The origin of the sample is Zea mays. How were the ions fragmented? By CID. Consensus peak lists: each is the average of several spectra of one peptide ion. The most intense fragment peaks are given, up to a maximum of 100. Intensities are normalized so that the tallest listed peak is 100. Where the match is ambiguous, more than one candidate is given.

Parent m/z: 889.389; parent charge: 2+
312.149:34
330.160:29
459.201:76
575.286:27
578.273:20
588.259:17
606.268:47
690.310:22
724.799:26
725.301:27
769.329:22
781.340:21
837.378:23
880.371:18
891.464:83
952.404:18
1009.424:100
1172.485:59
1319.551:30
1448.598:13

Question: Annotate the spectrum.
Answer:
| m/z | ion |
|---|---|
| 575.286 | y5 |
| 690.310 | y6 +D |
| 837.378 | y7 +F |
| 952.404 | y8 +D |
| 1009.424 | y9 +G |
| 1172.485 | y10 +Y |
| 1319.551 | y11 +F |
| 1448.598 | y12 +E |
| 724.799 | y12++ |
| 781.340 | y13++ +I |
| 330.160 | b3 +DTI |
| 459.201 | b4 +E |
| 606.268 | b5 +F |
| 769.329 | b6 +Y |
| 312.149 | b3-H2O |
| 588.259 | b5-H2O |
| 578.273 | a5 |
| 880.371 | precursor-H2O++ |
| 725.301 | y12++ M+1 |

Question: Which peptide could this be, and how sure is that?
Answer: DTIEFYGDFDGSFHK (prob. 99%)

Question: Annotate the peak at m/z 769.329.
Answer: m/z 769.329 is b6: the first 6 residues (DTIEFY), charge 1+.

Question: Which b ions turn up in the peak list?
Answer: b3, b4, b5 and b6.

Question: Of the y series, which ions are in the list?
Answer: y5, y6, y7, y8, y9, y10, y11, y12 and y13.